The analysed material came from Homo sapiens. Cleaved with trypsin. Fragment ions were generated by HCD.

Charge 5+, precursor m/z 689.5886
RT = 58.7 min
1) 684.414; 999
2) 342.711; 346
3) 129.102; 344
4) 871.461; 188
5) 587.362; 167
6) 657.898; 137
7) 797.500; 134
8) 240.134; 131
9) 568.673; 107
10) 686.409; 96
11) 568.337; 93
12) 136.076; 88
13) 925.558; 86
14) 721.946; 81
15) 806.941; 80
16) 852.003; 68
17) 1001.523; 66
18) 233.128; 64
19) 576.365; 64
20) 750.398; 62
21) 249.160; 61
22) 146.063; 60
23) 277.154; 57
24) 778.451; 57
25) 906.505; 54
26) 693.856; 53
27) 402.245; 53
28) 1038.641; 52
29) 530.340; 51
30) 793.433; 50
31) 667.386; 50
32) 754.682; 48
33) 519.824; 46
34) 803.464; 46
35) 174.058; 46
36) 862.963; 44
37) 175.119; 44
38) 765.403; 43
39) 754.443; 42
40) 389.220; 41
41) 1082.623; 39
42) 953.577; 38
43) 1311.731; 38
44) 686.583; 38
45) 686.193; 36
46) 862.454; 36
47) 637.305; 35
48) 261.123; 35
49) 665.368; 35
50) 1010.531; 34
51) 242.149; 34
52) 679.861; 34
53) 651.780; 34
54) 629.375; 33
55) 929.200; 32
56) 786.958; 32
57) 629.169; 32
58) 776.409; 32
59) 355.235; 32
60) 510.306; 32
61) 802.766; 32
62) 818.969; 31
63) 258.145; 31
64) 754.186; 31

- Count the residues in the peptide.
  Residue count: 28.

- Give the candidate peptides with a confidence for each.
  1. (ac)-MEKTQETVQRILLEPYKYLLQLPGKQVR	confident

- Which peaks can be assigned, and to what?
  * 136.08 = Imm-Y
* 146.06 = a1
* 174.06 = b1
* 175.12 = y1
* 233.13 = PY-CO internal
* 240.13 = EK-H2O internal
* 242.15 = LQ internal
* 249.16 = YL-CO internal
* 258.15 = EK internal
* 261.12 = PY internal
* 277.15 = YL internal
* 342.71 = y6²⁺
* 355.24 = LLQ internal
* 389.22 = PYK internal
* 402.25 = y3
* 510.31 = PGKQV internal
* 519.82 = y9²⁺
* 530.34 = y4
* 568.34 = y14³⁺
* 568.67 = y14³⁺ isotope
* 576.37 = y10²⁺
* 587.36 = y5
* 629.17 = y26⁵⁺
* 629.38 = y26⁵⁺ isotope
* 657.90 = y11²⁺
* 665.37 = PYKYL internal
* 667.39 = y6-NH3
* 684.41 = y6
* 693.86 = b11²⁺
* 721.95 = y12²⁺
* 750.40 = b12²⁺
* 778.45 = PYKYLL internal
* 797.50 = y7
* 802.77 = b19³⁺
* 806.94 = b13²⁺
* 852.00 = y14²⁺
* 862.45 = b14-H2O²⁺
* 862.96 = b14-H2O²⁺ isotope
* 871.46 = b14²⁺
* 925.56 = y8
* 1001.52 = b16²⁺
* 1038.64 = y9